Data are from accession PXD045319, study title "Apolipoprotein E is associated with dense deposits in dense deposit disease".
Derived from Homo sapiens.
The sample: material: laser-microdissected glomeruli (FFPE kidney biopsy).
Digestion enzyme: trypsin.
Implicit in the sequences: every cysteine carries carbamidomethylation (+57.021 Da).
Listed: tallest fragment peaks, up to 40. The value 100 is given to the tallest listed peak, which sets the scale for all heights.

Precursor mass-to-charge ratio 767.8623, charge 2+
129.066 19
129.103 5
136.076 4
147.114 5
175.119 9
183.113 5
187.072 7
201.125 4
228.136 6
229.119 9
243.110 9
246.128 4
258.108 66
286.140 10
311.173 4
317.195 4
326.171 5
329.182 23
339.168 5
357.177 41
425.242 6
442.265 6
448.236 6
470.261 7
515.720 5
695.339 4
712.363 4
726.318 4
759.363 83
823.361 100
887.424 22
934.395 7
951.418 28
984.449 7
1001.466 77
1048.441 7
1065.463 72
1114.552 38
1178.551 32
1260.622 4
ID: AGEVINQPMM[+15.9949]MAAR 0.50; else AGEVINQPM[+15.9949]MMAAR 0.40; else AGEVINQPMMM[+15.9949]AAR 0.05
The fragments leave the site open.
Organism: Homo sapiens
Neutral mass: 1533.710 Da
Identified fragments, taking the likeliest candidate:
m/z 129.066: b2
m/z 175.119: y1
m/z 187.072: internal GE
m/z 201.125: internal EV-CO
m/z 228.136: internal IN
m/z 229.119: internal EV
m/z 243.110: internal NQ
m/z 258.108: b3
m/z 286.140: internal GEV
m/z 317.195: y3
m/z 329.182: a4
m/z 339.168: b4-H2O
m/z 357.177: b4
m/z 442.265: a5
m/z 448.236: y4
m/z 470.261: b5
m/z 695.339: b7-NH3
m/z 712.363: b7
m/z 726.318: y6
m/z 759.363: y7-CH4SO
m/z 823.361: y7
m/z 887.424: y8-CH4SO
m/z 934.395: y8-NH3
m/z 951.418: y8
m/z 1001.466: y9-CH4SO
m/z 1048.441: y9-NH3
m/z 1065.463: y9
m/z 1114.552: y10-CH4SO
m/z 1178.551: y10